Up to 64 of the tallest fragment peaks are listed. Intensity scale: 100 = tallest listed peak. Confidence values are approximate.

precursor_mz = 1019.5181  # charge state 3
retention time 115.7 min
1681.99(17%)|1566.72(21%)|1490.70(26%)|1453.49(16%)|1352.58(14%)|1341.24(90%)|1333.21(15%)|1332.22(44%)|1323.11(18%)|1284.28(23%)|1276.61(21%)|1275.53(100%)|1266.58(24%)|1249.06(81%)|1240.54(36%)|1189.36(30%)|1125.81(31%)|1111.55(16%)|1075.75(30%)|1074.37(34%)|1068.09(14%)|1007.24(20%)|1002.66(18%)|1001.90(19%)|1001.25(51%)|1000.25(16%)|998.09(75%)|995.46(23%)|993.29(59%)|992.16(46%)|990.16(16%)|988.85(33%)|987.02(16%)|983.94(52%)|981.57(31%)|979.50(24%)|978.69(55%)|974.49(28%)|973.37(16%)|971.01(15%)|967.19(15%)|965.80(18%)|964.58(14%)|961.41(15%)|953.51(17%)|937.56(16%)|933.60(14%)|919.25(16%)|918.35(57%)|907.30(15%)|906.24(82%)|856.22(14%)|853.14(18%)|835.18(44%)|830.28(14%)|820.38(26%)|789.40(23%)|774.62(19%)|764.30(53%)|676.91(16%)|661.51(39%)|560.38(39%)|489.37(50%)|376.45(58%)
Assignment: [TMT6plex]-NFSSVAASSGNTTLN[Deamidated]GEDGVEQTAIK[TMT6plex], 95%
PTMs: a TMT 6/10/11-plex tag on the N-terminus, deamidation on N15 and a TMT 6/10/11-plex tag on K26
Molecular formula: C123[13C]8H212N32[15N]2O49
Precursor mass error: -0.9 ppm
Explained intensity: 56%
Cleavages seen: 15 of 25
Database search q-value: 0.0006
Stretches of unproven order: N1-V5, G10-T12, N15-D18, G19-V20
Marked peaks: 1275.53 is b24-18^2; 1341.24 is b25^2; 906.24 is b7; 1249.06 is b23^2; 993.29 is b8; 918.35 is y6; 764.30 is b5; 489.37 is y2; 992.16 is b18^2; 1332.22 is b25-18^2; 835.18 is b6; 560.38 is y3; 661.51 is y4; 1074.37 is y8; 988.85 is y17^2; 1075.75 is y19^2; 1189.36 is y9 or b22-18^2; 1490.70 is y12; 789.40 is y5; 1284.28 is b24^2; 1566.72 is b14; 774.62 is b14-18^2; 853.14 is y14^2; 919.25 is y6+i; 1453.49 is b13; 1111.55 is y20^2; 907.30 is b7+i; 1352.58 is b12

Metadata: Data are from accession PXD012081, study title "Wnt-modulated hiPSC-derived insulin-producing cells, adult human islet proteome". Sample origin: Homo sapiens. The study tests whether modulating Wnt signalling (WNT3A, WNT4, WNT5A, WNT5B, WNT5A plus WNT5B, or the tankyrase inhibitor G007-LK) helps hiPSC-derived stage 7 insulin-producing cells mature toward adult human islets. Cells from three hiPSC lines at stages S6, S7 day 7, S7 day 14 and Wnt-modulated S7 cells, together with pooled adult human islets, were compared by TMT 11-plex global proteomics. Each LC-MS run is one basic-pH fraction of a multiplexed pool, so each run holds all conditions. Conditions of this sample: run type: fraction series; material: hiPSC-derived pancreatic endocrine cells and adult pancreatic islets (mixed in TMT pool); extract: basic pH reversed-phase peptide fraction. Enzymatic digestion was performed using trypsin. The instrument in this experiment was Orbitrap Fusion; ions were fragmented by CID. Expect fragment mass errors of up to 0.5 m/z.